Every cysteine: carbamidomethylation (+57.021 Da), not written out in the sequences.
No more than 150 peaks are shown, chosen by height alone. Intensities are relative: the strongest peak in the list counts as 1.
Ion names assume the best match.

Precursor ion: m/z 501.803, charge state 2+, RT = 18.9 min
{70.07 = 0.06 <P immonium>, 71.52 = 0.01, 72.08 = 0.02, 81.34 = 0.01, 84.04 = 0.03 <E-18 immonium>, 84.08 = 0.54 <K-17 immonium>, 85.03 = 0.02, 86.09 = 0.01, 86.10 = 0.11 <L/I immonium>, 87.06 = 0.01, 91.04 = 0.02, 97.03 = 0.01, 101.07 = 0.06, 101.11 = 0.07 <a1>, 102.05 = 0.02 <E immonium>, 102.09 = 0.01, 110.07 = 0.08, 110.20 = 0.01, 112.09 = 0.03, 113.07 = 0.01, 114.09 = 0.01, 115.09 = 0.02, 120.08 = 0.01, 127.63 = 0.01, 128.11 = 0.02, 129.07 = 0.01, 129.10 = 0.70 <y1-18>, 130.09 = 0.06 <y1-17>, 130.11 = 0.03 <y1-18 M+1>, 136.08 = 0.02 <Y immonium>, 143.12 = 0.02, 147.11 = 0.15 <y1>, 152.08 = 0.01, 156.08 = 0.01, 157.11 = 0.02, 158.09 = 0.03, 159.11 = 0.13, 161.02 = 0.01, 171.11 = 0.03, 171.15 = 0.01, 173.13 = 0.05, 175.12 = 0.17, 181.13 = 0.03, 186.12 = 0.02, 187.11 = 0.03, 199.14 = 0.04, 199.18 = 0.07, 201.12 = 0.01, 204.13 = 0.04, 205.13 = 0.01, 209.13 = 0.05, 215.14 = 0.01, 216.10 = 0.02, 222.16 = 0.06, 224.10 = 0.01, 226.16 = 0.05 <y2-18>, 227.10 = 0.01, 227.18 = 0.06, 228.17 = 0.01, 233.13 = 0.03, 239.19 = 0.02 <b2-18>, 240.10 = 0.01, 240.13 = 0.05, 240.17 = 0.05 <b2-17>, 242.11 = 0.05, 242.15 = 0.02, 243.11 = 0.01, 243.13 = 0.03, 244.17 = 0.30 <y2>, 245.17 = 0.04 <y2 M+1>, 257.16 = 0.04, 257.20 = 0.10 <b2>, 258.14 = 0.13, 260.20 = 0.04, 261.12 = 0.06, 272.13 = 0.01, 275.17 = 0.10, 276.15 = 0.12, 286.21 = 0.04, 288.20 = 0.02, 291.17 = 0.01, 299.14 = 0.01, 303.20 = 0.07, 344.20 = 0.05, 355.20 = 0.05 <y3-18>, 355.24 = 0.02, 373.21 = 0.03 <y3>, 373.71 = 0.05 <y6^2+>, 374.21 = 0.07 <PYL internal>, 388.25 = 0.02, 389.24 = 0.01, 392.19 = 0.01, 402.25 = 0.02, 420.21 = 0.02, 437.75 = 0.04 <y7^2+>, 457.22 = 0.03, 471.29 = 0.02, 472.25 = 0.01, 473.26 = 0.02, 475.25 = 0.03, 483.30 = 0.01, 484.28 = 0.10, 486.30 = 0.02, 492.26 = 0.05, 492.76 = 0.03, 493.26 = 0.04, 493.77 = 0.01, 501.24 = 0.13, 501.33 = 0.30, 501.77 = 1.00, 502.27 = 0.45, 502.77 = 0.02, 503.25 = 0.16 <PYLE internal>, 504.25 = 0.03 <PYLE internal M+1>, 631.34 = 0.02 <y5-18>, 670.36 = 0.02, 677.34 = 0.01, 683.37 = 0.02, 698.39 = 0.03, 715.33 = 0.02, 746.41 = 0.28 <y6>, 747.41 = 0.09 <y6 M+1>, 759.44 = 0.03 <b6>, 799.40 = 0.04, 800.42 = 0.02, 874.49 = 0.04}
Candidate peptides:
1. KKPYLEPK | 99%
Elemental formula: C48H79N11O12
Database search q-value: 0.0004

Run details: The biological source of the sample is Mus musculus. Conditions of this sample: strain: C57BL/6; material: jejunum enterocytes. Enzyme used for proteolysis: trypsin. The data were collected using HCD fragmentation.